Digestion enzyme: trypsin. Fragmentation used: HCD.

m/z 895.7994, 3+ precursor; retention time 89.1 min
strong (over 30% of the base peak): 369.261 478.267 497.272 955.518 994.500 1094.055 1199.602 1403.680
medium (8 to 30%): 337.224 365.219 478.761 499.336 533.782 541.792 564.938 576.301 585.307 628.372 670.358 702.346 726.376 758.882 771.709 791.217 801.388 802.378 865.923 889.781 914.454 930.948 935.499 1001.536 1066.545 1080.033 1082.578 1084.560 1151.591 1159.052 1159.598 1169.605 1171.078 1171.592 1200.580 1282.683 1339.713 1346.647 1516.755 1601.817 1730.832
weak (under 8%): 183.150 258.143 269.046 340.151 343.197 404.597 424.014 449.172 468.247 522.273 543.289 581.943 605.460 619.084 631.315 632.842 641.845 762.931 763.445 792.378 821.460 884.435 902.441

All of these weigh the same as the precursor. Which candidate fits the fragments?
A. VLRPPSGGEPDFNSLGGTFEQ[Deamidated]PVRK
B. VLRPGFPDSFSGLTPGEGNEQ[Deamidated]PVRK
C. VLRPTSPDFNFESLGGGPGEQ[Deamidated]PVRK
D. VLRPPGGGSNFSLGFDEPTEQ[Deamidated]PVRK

The peptide is VLRPPGGGSNFSLGFDEPTEQ[Deamidated]PVRK (D). Matching b and y ions: 4 for A, 5 for B, 10 for C and 27 for D.

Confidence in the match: 99%
What each peak is: 499.34 = y4; 628.37 = y5; 955.52 = y8; 478.27 = y8^2; 1084.56 = y9; 1199.60 = y10; 1346.65 = y11; 1403.68 = y12; 702.35 = y12^2; 1516.76 = y13; 758.88 = y13^2; 1159.05 = y22^2; 369.26 = b3; 821.46 = b9; 935.50 = b10; 1082.58 = b11; 541.79 = b11^2; 1169.61 = b12; 585.31 = b12^2; 1282.68 = b13; 641.85 = b13^2; 1339.71 = b14; 670.36 = b14^2; 1601.82 = b16; 1730.83 = b17; 865.92 = b17^2; 914.45 = b18^2; 1066.55 = y9-H2O; 533.78 = y9-H2O^2; 1151.59 = b12-H2O; 576.30 = b12-H2O^2; 632.84 = b13-H2O^2; 889.78 = precursor-H2O^3; 258.14 = internal SLG